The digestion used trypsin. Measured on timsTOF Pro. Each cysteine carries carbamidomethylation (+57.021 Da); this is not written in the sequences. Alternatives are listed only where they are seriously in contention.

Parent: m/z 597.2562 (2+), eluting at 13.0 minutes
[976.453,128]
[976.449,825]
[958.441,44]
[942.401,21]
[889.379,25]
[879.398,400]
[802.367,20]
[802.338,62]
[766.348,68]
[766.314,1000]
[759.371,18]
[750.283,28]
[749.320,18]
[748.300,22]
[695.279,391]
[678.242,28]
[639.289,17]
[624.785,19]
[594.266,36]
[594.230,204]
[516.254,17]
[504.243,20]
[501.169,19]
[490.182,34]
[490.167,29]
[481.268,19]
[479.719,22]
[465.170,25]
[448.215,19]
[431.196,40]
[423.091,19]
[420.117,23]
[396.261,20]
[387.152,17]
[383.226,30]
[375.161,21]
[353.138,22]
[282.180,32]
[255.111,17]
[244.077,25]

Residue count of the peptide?
11 residues in total.

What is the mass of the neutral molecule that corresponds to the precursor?
A neutral mass of 1192.498 Da follows from (m/z − 1.00728) × 2.

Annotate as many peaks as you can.
594.230 -> y5, 695.279 -> y6, 766.314 -> y7, 879.398 -> y8, 976.453 -> y9, 490.167 -> y4-NH3, 748.300 -> y7-H2O, 431.196 -> y8-H2O^2+, 958.441 -> y9-H2O, 479.719 -> y9-H2O^2+, 282.180 -> int. PLA, 420.117 -> int. SCGD

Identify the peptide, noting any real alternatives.
GCPLATSCGDR
ID confidence: very high